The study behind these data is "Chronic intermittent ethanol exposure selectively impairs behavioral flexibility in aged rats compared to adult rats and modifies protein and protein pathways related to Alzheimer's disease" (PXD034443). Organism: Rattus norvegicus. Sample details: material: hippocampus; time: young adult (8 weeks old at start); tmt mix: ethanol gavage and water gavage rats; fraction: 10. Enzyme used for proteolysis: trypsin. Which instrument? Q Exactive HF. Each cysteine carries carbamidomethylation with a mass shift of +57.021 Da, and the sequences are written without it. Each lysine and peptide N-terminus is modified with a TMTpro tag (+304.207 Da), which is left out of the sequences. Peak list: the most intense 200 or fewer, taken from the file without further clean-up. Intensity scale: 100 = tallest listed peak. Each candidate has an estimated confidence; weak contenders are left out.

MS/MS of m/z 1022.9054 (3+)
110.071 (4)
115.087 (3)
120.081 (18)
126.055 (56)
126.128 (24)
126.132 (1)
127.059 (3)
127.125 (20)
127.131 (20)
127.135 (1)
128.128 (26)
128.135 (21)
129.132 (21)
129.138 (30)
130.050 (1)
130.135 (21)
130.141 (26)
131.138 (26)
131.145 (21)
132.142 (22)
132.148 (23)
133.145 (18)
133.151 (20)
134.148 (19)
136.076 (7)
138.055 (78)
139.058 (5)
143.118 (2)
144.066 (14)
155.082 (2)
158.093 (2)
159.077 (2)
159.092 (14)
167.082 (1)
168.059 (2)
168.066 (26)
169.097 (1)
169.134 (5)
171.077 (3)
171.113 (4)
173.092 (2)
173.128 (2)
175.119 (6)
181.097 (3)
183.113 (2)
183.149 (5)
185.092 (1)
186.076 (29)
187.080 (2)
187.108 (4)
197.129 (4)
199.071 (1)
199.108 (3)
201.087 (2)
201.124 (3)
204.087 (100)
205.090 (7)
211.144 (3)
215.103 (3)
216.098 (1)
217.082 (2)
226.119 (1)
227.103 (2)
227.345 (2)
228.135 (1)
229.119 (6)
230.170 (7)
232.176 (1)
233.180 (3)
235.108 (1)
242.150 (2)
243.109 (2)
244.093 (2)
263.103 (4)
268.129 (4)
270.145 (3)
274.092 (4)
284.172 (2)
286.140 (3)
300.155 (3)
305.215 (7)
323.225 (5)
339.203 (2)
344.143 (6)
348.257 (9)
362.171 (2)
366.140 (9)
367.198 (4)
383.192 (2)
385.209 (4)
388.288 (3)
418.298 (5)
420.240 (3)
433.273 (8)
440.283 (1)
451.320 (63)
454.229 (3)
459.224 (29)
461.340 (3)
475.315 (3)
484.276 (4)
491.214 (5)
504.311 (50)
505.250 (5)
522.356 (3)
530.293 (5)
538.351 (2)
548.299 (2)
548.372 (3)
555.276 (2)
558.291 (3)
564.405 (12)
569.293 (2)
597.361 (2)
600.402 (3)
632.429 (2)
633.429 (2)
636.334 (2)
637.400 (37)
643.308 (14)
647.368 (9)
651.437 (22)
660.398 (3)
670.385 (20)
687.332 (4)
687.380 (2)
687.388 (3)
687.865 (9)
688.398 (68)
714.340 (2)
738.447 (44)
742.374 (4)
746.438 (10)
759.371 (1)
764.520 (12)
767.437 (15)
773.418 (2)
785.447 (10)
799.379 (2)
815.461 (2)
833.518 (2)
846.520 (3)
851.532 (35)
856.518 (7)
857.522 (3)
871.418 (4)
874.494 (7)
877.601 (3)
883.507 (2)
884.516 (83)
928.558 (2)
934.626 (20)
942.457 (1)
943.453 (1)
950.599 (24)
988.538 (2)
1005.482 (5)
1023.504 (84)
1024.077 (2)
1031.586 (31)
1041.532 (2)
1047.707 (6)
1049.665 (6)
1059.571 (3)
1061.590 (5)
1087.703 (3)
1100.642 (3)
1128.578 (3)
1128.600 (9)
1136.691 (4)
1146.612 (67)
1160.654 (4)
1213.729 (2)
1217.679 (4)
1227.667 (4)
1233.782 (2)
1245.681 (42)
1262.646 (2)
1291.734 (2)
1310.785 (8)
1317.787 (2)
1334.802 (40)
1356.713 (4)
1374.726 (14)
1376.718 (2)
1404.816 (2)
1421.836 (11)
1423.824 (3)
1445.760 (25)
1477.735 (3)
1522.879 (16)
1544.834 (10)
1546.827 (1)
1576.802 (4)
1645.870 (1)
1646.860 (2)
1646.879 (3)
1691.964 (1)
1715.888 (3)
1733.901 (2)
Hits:
1. GAAPSPVFDVEAVTSPTSVVLTWK (0.99)
Molecular formula: C129[13C]14H226N28[15N]4O41
Mass error: +0.3 ppm
Bond coverage: 20 of 23
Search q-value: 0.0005
Neutral mass: 3065.694 Da
Termini: one end was not made by the enzyme
Peak assignments: 884.52 b7+, 688.40 b5+, 1146.61 b9+, 451.32 y1+, 504.31 b3+, 738.45 y3+, 1245.68 b10+, 1334.80 y9+, 637.40 y2+, 851.53 y4+, 1031.59 b8+, 129.14 reporter ion, 459.22 int. PVFD, 128.13 reporter ion, 131.14 reporter ion, 130.14 reporter ion, 1445.76 b12+, 126.13 reporter ion, 950.60 y5+, 132.15 reporter ion, 132.14 reporter ion, 128.14 reporter ion, 129.13 reporter ion, 131.15 reporter ion, 130.14 reporter ion, 127.13 reporter ion, 133.15 reporter ion, 670.39 b5-H2O+, 127.13 reporter ion, 134.15 reporter ion, 120.08 Imm-F, 133.15 reporter ion, 1522.88 y11+, 767.44 b6-H2O+, 643.31 int. PSPVFD, 1374.73 b11+, 159.09 Imm-W, 1421.84 y10+, 1544.83 b13+, 785.45 b6+, 1128.60 b9-H2O+, 433.27 b2+, 856.52 a7+, 305.22 cleaved tag, 1049.67 y6+, 229.12 int. VE, 344.14 int. DVE, 491.21 int. FDVE, 169.13 int. PV-CO, 385.21 int. VTSP, 197.13 int. PV, 484.28 int. PTSVV, 1136.69 y7+, 171.11 int. AV, 268.13 int. TSP-H2O, 263.10 int. FD, 687.33 int. PVFDVE, 187.11 int. SV, 1227.67 b10-H2O+, 1217.68 a10+, 1356.71 b11-H2O+, 201.12 int. VT, 857.52 a7+ isotope, 660.40 a5+, 286.14 int. TSP, 300.16 int. VEA, 215.10 int. DV, 181.10 int. PT-H2O, 199.11 int. PT, 558.29 int. PVFDV, 201.09 int. EA, 362.17 int. VFD, 597.36 int. PTSVVL, 173.13 int. VT-CO, 833.52 y4-H2O+, 183.11 int. VT-H2O, 1646.86 b14+ isotope, 173.09 int. EA-CO, 143.12 int. AV-CO, 1404.82 y10-NH3+, 1317.79 y9-NH3+, 126.13 reporter ion, 169.10 int. AP, 1645.87 b14+, 127.14 reporter ion, 185.09 int. PS, 235.11 int. FD-CO, 167.08 int. PS-H2O